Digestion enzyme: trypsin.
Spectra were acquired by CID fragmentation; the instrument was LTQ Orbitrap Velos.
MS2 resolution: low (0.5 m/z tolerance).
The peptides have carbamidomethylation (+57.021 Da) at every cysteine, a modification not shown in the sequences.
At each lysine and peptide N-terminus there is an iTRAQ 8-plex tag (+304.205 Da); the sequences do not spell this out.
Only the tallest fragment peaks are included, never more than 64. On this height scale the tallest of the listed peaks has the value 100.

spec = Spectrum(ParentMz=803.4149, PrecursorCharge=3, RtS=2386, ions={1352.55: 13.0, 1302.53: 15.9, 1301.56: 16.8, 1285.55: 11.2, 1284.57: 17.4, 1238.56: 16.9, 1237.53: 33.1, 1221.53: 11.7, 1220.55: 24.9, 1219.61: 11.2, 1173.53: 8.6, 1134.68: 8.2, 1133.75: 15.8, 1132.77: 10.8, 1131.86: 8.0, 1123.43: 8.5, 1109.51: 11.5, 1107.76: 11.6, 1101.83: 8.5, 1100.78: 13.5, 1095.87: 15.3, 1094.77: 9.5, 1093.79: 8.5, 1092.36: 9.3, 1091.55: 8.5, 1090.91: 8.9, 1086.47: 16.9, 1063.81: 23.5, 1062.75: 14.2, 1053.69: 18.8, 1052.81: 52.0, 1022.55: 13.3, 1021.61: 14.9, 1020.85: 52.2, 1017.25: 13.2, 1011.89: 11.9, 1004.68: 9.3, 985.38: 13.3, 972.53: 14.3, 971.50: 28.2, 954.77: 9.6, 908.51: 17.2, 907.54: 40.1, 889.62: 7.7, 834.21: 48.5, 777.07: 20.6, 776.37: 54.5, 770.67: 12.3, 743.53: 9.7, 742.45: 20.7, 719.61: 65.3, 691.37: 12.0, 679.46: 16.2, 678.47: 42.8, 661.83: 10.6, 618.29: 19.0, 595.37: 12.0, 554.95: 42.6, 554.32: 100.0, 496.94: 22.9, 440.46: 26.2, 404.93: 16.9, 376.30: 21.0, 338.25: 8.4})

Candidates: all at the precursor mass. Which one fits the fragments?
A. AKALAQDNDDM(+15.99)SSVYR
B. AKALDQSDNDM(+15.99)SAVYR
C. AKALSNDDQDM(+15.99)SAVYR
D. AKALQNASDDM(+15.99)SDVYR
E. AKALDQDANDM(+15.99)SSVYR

The answer is B.

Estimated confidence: 99%
Peak assignments:
mz,ion
338.25,y(2)
376.30,b(1)
404.93,b(2)^2+
440.46,b(3)^2+
496.94,b(4)^2+
554.32,b(5)^2+
595.37,y(5)
678.47,y(15)^3+
719.61,b(8)^2+
742.45,y(6)
743.53,y(6) 13C
776.37,b(9)^2+
834.21,b(10)^2+
907.54,b(11)^2+
971.50,y(8)
972.53,y(8) 13C
1017.25,y(15)^2+
1086.47,y(9)
1107.76,b(5)
1173.53,y(10)
1301.56,y(11)
1302.53,y(11) 13C